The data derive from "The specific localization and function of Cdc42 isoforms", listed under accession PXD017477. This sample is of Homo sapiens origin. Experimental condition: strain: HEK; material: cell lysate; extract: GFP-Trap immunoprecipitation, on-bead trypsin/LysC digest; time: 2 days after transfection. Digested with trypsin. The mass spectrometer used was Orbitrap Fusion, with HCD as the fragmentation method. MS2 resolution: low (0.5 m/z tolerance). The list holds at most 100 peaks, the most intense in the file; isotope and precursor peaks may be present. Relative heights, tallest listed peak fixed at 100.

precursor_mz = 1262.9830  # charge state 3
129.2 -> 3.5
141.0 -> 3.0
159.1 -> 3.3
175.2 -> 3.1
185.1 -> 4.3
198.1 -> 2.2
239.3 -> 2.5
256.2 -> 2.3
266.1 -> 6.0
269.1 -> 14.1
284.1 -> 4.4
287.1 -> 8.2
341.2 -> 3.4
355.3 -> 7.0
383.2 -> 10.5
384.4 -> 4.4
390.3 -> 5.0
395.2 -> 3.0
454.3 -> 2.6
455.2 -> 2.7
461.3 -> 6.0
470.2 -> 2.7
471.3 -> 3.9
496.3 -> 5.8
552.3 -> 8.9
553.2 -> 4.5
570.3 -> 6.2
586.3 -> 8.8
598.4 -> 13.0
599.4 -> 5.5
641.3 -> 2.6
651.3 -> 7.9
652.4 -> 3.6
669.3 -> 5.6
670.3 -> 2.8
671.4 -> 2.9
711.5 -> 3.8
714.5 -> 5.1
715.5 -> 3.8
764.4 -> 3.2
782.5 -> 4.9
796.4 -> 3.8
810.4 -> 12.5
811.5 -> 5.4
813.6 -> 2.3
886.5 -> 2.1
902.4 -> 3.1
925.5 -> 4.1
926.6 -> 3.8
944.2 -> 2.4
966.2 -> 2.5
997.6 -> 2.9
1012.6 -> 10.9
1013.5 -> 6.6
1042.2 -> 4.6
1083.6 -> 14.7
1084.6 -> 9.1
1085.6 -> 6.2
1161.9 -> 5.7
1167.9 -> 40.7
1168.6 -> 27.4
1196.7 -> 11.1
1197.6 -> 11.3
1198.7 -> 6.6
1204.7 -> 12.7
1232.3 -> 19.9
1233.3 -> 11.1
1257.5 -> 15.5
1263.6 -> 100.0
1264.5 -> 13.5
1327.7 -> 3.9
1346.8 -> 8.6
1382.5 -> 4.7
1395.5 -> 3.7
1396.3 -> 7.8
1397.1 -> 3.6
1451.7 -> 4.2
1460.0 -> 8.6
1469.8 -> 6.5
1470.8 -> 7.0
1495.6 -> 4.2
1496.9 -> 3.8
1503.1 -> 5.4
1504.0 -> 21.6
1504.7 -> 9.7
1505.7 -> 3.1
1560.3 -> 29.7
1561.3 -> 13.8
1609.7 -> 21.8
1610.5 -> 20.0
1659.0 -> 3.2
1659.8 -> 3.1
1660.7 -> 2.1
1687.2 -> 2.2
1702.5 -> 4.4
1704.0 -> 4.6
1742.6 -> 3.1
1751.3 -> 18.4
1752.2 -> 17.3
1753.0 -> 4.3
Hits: {"ASQPSVVISQVIDMRDEEFSVSSVLASDVIHASRK": 0.99}
Mods: none
Chemical formula: C162H268N46O56S
Calculated monoisotopic mass: 3785.9258 Da
Precursor error: +0.4 ppm
Backbone bonds with an ion: 20 of 34
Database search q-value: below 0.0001
Protein match: Serine/threonine-protein kinase MRCK alpha (CDC42BPA, Q5VT25)
Location: 1123-1157
Neutral mass: 3785.927 Da
Stretches of unproven order: A1-S2, V11-D13, M14-V21, S22-V24, S33-K35
Ion assignments: y1-H2O = 129.2 | b2-H2O = 141.0 | b2 = 159.1 | b3-H2O = 269.1 | b3 = 287.1 | y3 = 390.3 | y4 = 461.3 | b5 = 471.3 | b6-H2O = 552.3 | b6 = 570.3 | y5 = 598.4 | y5 isotope = 599.4 | a7 = 641.3 | b7-H2O = 651.3 | b7 = 669.3 | b7 isotope = 670.3 | y6 = 711.5 | b8-H2O = 764.4 | b8 = 782.5 | y7 = 810.4 | y7 isotope = 811.5 | y8 = 925.5 | b10 = 997.6 | y9 = 1012.6 | y9 isotope = 1013.5 | y10 = 1083.6 | y10 isotope = 1084.6 | y32^3 = 1167.9 | y11 = 1196.7 | y22^2 = 1232.3 | y25^2 = 1395.5 | y26^2 = 1460.0 | y14 = 1469.8 | y14 isotope = 1470.8 | y27^2 = 1503.1 | y29^2 = 1609.7 | y30^2 = 1659.0 | y31^2 = 1702.5 | y32^2 = 1751.3